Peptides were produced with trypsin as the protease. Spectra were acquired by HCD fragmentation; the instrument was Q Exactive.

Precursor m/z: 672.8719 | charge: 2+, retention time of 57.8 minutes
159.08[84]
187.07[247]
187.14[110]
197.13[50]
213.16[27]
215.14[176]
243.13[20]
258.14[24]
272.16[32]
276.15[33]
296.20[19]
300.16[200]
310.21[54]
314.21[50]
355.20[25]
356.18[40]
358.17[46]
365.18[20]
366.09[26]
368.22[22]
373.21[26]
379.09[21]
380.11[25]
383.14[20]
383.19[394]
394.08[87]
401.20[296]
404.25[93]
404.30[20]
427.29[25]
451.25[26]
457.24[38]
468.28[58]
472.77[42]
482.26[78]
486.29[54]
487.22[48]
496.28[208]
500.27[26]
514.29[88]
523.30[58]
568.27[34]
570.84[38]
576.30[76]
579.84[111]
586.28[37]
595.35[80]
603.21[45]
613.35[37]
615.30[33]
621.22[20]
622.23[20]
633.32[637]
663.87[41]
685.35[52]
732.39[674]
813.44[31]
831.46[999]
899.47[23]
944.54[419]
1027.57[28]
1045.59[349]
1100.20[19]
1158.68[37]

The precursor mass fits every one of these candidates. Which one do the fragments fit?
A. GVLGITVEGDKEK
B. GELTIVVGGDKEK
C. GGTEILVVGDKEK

B - GELTIVVGGDKEK.

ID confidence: 99%
Annotation: y8+ at 831.46; y7+ at 732.39; y6+ at 633.32; y9+ at 944.54; b4-H2O+ at 383.19; y10+ at 1045.59; b4+ at 401.20; b2+ at 187.07; b5-H2O+ at 496.28; b3+ at 300.16; int(LT) at 215.14; y11++ at 579.84; int(LT-CO) at 187.14; y3+ at 404.25; b5+ at 514.29; a2+ at 159.08; b6-H2O+ at 595.35; y5+ at 576.30; y10++ at 523.30; a5+ at 486.29; int(LT-H2O) at 197.13; int(TIV) at 314.21; int(GGDK) at 358.17; y9++ at 472.77; p-H2O++ at 663.87; y11-H2O++ at 570.84; b6+ at 613.35; y11+ at 1158.68; y2+ at 276.15; a3+ at 272.16; y10-H2O+ at 1027.57; int(IV) at 213.16; a4+ at 373.21; int(LTIV) at 427.29; y2-H2O+ at 258.14; int(EL) at 243.13; int(TIV-H2O) at 296.20